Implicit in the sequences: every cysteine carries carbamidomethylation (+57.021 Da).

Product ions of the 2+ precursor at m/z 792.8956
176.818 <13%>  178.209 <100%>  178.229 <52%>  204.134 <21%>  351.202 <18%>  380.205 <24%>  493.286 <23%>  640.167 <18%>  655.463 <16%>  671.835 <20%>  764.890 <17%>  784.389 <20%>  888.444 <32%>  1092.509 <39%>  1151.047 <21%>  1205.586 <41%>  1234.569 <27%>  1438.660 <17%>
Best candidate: K[GG]HLTSMATSYFGK
Estimated confidence: 0.99
Could also be: n/a
PTMs: a diglycine remnant of ubiquitin on K1 | Elemental formula: C70H109N19O21S | Theoretical neutral mass: 1583.7766 Da | Precursor mass error: +0.0 ppm | Bond coverage: 6 of 12 | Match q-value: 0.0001 | Order not shown by the fragments: T4-Y10
Peak annotations: 1205.59 is y11; 1092.51 is y10; 1234.57 is b10; 380.21 is b2; 493.29 is b3; 204.13 is y2; 671.84 is y12^2; 784.39 is p-17^2; 351.20 is y3; 1438.66 is b12

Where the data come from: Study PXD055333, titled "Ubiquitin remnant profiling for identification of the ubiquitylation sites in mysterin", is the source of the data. The sample derives from Homo sapiens. Recorded for this sample: strain: HEK293T; material: cells; genotype: mysterin RZ finger mutant (H4509A) overexpression; extract: K-ε-GG ubiquitin remnant peptide enrichment. Enzyme used for proteolysis: trypsin. Spectra were recorded on Orbitrap Fusion Lumos using HCD fragmentation.